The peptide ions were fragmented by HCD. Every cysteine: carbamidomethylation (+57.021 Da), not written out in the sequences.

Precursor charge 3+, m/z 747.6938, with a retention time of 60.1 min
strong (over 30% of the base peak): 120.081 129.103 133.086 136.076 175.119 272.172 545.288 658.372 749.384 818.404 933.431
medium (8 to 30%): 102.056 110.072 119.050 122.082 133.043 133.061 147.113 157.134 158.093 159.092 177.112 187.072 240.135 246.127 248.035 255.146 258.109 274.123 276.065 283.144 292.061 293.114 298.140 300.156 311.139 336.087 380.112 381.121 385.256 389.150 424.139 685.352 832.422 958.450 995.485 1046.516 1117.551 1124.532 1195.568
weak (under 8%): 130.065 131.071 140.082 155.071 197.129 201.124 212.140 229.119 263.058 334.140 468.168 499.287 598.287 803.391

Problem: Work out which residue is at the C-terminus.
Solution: Arginine, i.e. R.

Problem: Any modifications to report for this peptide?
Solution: No.

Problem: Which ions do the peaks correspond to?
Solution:
* 175.119 = y1 +R
* 272.172 = y2 +P
* 385.256 = y3 +I
* 545.288 = y4 +C
* 658.372 = y5 +L
* 818.404 = y6 +C
* 933.431 = y7 +D
* 1046.516 = y8 +L
* 1117.551 = y9 +A
* 499.287 = b4
* 685.352 = b6 +GE
* 832.422 = b7 +F
* 995.485 = b8 +Y
* 1124.532 = b9 +E
* 1195.568 = b10 +A
* 598.287 = b10++
* 158.093 = y1-NH3
* 255.146 = y2-NH3
* 240.135 = b2-H2O
* 187.072 = int(GE)
* 201.124 = int(LD-CO)
* 229.119 = int(LD)
* 246.127 = int(CL-CO)
* 258.109 = int(EQ)
* 274.123 = int(CL)
* 276.065 = int(DC)
* 283.144 = int(FY-CO)
* 293.114 = int(YE)
* 300.156 = int(LGE)
* 311.139 = int(FY)
* 334.140 = int(GEF)
* 389.150 = int(LDC)
* 102.056 = Imm-E
* 120.081 = Imm-F
* 133.043 = Imm-C(cam)
* 136.076 = Imm-Y

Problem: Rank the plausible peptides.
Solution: KEQLGEFYEALDCLCIPR [very strong]

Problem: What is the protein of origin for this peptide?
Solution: Alpha-1-acid glycoprotein 2 (ORM2, P19652), residues 153 to 170.

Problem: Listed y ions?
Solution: y1, y2, y3, y4, y5, y6, y7, y8 and y9.